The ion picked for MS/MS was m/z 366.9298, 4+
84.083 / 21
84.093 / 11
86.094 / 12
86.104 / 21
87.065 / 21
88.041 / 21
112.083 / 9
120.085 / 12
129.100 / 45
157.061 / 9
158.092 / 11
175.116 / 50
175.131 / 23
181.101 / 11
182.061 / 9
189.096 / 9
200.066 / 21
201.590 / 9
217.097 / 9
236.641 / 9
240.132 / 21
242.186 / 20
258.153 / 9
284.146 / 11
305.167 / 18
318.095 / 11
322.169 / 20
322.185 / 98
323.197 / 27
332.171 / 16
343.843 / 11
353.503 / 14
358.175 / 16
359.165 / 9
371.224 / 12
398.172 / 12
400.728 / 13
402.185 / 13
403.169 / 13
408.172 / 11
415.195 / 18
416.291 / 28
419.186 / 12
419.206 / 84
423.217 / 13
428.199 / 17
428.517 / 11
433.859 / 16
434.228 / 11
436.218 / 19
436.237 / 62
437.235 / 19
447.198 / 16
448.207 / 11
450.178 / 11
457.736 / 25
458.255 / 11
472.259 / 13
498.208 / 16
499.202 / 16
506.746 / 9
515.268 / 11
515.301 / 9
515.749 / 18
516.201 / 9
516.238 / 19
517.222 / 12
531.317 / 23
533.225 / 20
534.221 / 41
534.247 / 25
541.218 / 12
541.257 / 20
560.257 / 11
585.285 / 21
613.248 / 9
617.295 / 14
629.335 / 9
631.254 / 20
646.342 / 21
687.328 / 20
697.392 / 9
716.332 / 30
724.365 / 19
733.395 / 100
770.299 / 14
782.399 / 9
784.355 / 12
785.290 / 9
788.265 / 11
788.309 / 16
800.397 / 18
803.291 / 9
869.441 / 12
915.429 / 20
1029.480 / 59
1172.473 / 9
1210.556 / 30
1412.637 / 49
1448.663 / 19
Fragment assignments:
86.094  imm(L/I)
158.092  y1-NH3
175.116  y1
242.186  b2
322.185  y2
371.224  b3
415.195  int. KGDN
419.186  y7++
419.206  y3-NH3
436.237  y3
457.736  b8++
534.221  y4-NH3
782.399  b7-H2O
1029.480  b9
Likeliest peptide: LKEEKGDNDNFR
ID confidence: 99%
PTMs: none | Molecular formula: C61H97N19O23 | Theoretical neutral mass: 1463.7005 Da | Precursor mass error: -7.1 ppm | Share of listed intensity explained: 26% | Backbone bonds with an ion: 7 of 11 | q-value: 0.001 | Protein match: Urease subunit beta (ureB, P69996) | Measured neutral mass: 1463.690 Da

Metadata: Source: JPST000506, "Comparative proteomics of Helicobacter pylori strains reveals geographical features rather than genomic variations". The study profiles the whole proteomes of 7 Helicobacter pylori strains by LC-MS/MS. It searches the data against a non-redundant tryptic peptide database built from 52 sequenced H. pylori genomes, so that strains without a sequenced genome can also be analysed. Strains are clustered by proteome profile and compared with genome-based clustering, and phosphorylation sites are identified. Sample details: organism: Helicobacter pylori. Digestion protease: trypsin.